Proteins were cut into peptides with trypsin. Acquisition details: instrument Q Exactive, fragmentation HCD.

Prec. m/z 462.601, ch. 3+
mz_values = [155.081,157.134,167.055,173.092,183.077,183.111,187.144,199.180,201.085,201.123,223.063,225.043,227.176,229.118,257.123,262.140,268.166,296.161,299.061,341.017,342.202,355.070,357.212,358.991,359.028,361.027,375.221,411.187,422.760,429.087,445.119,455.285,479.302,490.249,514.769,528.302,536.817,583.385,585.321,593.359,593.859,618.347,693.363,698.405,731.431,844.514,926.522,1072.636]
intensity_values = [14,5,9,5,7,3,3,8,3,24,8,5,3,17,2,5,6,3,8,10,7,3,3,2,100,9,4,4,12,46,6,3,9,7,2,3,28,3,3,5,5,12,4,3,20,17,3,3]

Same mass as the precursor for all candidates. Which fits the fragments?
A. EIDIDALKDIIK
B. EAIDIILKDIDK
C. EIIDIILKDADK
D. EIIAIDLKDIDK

Answer: B (EAIDIILKDIDK).

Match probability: 0.99
Annotation:
* 536.817 = y9^2
* 731.431 = y6
* 844.514 = y7
* 422.760 = y7^2
* 618.347 = y5
* 479.302 = y8^2
* 490.249 = y4
* 342.202 = int. IDI
* 183.077 = b2-H2O
* 593.859 = y10^2 iso1
* 262.140 = y2
* 173.092 = a2
* 593.359 = y10^2
* 411.187 = b4-H2O
* 375.221 = y3
* 296.161 = b3-H2O
* 1072.636 = y9
* 357.212 = y3-H2O
* 201.085 = b2
* 455.285 = int. IDII
* 528.302 = y9-NH3^2